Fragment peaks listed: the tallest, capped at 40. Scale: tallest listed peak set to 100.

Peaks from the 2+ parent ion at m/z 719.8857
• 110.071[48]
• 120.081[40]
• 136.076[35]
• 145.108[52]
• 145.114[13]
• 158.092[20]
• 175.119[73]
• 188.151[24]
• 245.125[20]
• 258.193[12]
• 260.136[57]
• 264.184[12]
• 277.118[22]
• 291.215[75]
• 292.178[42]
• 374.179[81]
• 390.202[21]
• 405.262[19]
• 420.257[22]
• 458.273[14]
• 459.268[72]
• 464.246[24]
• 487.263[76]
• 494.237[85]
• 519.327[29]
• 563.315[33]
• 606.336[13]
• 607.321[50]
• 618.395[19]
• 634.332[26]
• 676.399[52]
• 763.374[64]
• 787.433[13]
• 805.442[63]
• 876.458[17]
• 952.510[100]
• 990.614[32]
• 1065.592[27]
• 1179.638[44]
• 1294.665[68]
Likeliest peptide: [+144.1021]-DNLFEIVTTSR, 99%
Elemental formula: C60[13C]3H103N16[15N]O21 | Precursor mass error: -1.2 ppm | Intensity explained: 63% | Cleavages seen: 8 of 10 | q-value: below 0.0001 | Order taken from the database: T8-S10
Ions assigned:
952.510	y8
374.179	b2
487.263	b3
175.119	y1
459.268	a3
763.374	b5
805.442	y7
260.136	b1
145.108	cleaved tag
676.399	y6
1179.638	y10
120.081	imm(F)
563.315	y5
1065.592	y9
634.332	b4
464.246	y4
277.118	internal FE
390.202	internal LFE
245.125	y2-NH3
158.092	y1-NH3
876.458	b6
787.433	y7-H2O
606.336	a4

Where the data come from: Species of origin: Mus musculus. Conditions of this sample: material: sperm; itraq mix: Cmtm4 knockout and wild type. Digested with trypsin. The data come from Q Exactive.